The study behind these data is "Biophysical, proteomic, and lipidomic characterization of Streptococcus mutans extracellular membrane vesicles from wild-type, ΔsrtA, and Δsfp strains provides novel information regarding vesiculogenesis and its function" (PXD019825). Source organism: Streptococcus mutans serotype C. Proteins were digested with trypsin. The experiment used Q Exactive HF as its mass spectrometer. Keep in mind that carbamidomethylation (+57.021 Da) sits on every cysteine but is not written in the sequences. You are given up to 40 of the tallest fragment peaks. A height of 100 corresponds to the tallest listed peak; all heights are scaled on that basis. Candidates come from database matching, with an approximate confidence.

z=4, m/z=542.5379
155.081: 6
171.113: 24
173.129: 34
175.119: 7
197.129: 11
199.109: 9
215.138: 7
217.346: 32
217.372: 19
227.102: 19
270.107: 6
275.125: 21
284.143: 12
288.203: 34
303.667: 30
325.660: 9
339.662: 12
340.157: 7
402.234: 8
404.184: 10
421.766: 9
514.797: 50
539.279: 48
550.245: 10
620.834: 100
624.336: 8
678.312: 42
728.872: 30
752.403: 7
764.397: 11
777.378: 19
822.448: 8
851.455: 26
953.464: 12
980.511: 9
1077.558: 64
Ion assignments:
y5: 624.336
y6 +Q: 752.403
y7 +V: 851.455
y8 +E: 980.511
y9 +P: 1077.558
y9^2: 539.279
b2 +HH: 275.125
b5 +FAG: 550.245
b6 +Q: 678.312
b6^2: 339.662
b7 +V: 777.378
y5-18^2: 303.667
b3-18: 404.184
Peptide call: HHFAGQVITVPEVQYEGKK, high, 99%
Explained intensity: 40%
Bond coverage: 9 of 18
Protein: Riboflavin biosynthesis protein (IGS65_002560, A0AAX1K3T6)
Residues: 142-160
Organism: Streptococcus mutans
Neutral mass: 2166.122 Da